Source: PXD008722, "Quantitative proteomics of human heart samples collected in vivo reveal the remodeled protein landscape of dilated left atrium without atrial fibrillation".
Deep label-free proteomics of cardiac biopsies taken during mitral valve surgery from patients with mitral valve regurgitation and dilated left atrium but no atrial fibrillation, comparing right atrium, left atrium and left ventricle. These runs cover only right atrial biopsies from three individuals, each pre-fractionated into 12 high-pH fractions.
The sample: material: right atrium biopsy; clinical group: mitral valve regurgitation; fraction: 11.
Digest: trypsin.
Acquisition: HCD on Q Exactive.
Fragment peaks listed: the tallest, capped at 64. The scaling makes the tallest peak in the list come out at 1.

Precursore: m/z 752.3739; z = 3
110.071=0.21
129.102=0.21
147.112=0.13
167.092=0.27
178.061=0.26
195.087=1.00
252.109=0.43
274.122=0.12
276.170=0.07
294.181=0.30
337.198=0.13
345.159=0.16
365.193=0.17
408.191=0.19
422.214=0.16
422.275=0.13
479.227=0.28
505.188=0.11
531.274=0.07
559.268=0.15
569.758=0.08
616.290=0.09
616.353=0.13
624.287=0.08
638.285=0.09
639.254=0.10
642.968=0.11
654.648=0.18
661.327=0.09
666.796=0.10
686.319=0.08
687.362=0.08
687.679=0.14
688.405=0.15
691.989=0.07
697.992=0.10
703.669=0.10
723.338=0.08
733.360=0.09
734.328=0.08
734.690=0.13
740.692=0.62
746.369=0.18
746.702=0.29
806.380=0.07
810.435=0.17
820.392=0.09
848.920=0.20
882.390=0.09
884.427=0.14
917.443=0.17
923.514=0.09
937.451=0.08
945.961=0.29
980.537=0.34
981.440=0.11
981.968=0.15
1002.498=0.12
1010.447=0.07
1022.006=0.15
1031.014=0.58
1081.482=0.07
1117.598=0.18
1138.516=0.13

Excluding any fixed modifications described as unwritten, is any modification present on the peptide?
The answer is no.

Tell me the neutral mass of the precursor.
2254.100 Da = 3 × (m/z − 1.00728).

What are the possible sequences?
GHGLGHGHEQQHGLGHGHKFK (confidence 99%)

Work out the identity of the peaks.
Imm-H = 110.071 | y1-H2O = 129.102 | y1 = 147.112 | a2 = 167.092 | b2 = 195.087 | b3 = 252.109 | y2-H2O = 276.170 | y2 = 294.181 | a4 = 337.198 | b4 = 365.193 | b5 = 422.214 | y3 = 422.275 | a6 = 531.274 | b6 = 559.268 | b11(2+) = 569.758 | b7 = 616.290 | y5 = 616.353 | b12(2+) = 638.285 | b13(2+) = 666.796 | y12(2+) = 687.362 | y19(3+) = 687.679 | b14(2+) = 723.338 | y20(3+) = 733.360 | precursor-H2O(3+) = 746.369 | precursor-NH3(3+) = 746.702 | y7 = 810.435 | b16(2+) = 820.392 | y15(2+) = 848.920 | b9 = 882.390 | y16(2+) = 917.443 | y8 = 923.514 | y17-NH3(2+) = 937.451 | y17(2+) = 945.961 | y9 = 980.537 | y18(2+) = 1002.498 | b10 = 1010.447 | y19-H2O(2+) = 1022.006 | y19(2+) = 1031.014 | y10 = 1117.598 | b11 = 1138.516